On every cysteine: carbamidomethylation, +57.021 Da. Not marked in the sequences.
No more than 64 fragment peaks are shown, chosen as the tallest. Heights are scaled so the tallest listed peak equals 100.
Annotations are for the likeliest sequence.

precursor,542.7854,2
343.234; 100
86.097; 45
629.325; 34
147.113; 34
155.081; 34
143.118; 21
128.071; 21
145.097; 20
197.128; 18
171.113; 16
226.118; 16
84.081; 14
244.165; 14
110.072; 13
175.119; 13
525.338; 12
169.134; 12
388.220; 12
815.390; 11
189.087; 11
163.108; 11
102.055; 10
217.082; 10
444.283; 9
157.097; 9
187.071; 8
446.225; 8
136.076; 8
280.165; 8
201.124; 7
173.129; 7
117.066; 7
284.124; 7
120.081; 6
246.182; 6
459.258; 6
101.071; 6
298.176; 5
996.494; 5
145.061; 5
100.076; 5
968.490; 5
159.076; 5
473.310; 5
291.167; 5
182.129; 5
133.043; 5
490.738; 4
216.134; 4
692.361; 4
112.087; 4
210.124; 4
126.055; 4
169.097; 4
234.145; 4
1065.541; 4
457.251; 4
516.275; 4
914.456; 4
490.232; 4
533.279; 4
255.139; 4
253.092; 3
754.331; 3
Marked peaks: 147.113 y1 +K | 234.145 y2 +S | 291.167 y3 +G | 459.258 y5 +PA | 516.275 y6 +G | 629.325 y7 +P(ox) | 815.390 y9 +GE | 914.456 y10 +V | 171.113 b2 +GI | 216.134 y2-H2O | 143.118 a2 | 226.118 GPA internal | 84.081 K-NH3 immonium | 86.097 L/I immonium | 102.055 E immonium
Best hit: GIVGEP(ox)GPAGSK
Probability correct: 45%
Other possibilities: GLVGEP(ox)GPAGSK (45%)
Observed mass: 1083.556 Da

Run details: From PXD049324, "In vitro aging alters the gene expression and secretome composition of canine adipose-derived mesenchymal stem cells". Sample origin: Canis lupus familiaris. Proteins were proteolysed with trypsin. For these measurements the instrument was Q Exactive Plus.